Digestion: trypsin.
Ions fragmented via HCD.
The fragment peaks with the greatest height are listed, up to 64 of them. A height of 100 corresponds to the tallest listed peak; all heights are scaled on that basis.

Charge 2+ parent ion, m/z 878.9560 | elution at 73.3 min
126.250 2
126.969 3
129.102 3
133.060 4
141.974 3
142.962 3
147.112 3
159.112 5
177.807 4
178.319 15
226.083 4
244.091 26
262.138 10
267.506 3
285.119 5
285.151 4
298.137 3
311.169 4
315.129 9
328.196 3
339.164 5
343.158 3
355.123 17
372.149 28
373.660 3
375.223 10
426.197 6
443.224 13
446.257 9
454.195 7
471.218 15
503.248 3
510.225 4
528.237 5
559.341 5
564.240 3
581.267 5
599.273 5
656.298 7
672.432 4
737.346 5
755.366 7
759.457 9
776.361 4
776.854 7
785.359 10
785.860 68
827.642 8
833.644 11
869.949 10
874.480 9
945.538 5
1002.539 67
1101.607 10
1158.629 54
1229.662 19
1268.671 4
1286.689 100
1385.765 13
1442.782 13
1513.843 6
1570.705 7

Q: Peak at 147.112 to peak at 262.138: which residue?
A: Taking the difference yields 115.026, in agreement with aspartate (D), residue mass 115.027.

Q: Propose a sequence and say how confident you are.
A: DQAGVGAGVGADSLLALDK (99%)

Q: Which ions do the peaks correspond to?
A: y1-H2O = 129.10; y1 = 147.11; b2-H2O = 226.08; b2 = 244.09; y2 = 262.14; b3 = 315.13; VGAD internal = 343.16; b4-NH3 = 355.12; b4 = 372.15; y3 = 375.22; a5 = 443.22; y4 = 446.26; b5-NH3 = 454.20; b5 = 471.22; b6-H2O = 510.23; b6 = 528.24; y5 = 559.34; b7-H2O = 581.27; b7 = 599.27; b8 = 656.30; y6 = 672.43; b9-H2O = 737.35; b9 = 755.37; y7 = 759.46; p-H2O++ = 869.95; y8 = 874.48; y10 = 1002.54; y11 = 1101.61; y12 = 1158.63; y13 = 1229.66; y14-H2O = 1268.67; y14 = 1286.69; y15 = 1385.77; y16 = 1442.78

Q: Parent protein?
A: BY PROTMAP: gi|647402510|emb|CDR48743.1| RHTO0S20e00408g1_1 [Rhodosporidium toruloides] (FGENESH: predicted gene_15.14, A0A0K3CQA9, Rhodotorula toruloides), residues 251 to 269.

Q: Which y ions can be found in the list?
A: y1, y2, y3, y4, y5, y6, y7, y8, y10, y11, y12, y13, y14, y15 and y16.